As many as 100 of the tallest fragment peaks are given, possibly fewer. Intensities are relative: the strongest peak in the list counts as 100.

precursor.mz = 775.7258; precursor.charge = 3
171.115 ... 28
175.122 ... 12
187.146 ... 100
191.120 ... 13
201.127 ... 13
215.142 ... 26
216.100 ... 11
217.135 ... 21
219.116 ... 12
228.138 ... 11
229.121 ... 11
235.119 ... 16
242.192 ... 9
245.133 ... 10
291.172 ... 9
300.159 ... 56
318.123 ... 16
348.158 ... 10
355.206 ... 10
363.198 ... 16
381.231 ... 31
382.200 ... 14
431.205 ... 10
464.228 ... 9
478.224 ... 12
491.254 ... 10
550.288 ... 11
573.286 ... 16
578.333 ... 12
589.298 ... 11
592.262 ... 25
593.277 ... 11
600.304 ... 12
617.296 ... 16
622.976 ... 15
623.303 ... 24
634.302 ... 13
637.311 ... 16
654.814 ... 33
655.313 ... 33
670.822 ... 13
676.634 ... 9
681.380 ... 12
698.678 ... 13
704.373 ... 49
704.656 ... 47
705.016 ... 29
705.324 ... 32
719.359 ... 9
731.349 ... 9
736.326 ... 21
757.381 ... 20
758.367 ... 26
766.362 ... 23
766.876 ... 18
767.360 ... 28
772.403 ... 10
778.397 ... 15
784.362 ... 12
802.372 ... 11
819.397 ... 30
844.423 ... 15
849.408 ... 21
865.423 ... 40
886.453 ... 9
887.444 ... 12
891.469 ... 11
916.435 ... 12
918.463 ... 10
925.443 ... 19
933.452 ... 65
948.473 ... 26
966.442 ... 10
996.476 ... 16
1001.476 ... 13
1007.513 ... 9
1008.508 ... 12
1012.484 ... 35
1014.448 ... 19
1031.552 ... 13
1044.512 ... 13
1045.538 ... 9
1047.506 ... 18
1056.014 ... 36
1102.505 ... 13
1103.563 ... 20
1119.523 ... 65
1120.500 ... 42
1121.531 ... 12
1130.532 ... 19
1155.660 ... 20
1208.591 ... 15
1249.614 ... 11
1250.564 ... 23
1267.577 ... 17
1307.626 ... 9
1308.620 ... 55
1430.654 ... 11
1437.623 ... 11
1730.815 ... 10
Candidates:
1) TLPFHSVIYHEDDINYPHK (90%)
PTMs: none
Chemical formula: C108H153N27O31
Calculated mass: 2324.1226 Da
Precursor mass error: +14.2 ppm
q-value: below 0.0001
Protein match: Disintegrin and metalloproteinase domain-containing protein 10 (ADAM10, O14672)
Location: 148-166
Species: Homo sapiens
Measured neutral mass: 2324.156 Da
Order not fixed by the main ion series: T1-L2, P3-H5, S6-I8, D13-Y16, P17-K19
Fragment ions: 187.146 a_2, 191.120 y_3++, 215.142 b_2, 381.231 y_3, 634.302 y_10++, 681.380 internal PFHSVI, 865.423 y_14++, 886.453 y_7, 925.443 y_15-NH3++, 1001.476 y_8, 1012.484 b_17-H2O++, 1047.506 y_17-NH3++, 1056.014 y_17++, 1103.563 y_18-H2O++, 1130.532 y_9, 1250.564 y_10-NH3, 1267.577 y_10, 1430.654 y_11

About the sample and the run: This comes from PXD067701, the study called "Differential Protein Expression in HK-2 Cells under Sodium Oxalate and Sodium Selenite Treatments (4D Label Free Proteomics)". The sample originates from Homo sapiens. Recorded for this sample: strain: HK-2; material: cells. Cleaved with trypsin. Fragmentation was carried out by HCD, with Q Exactive as the instrument.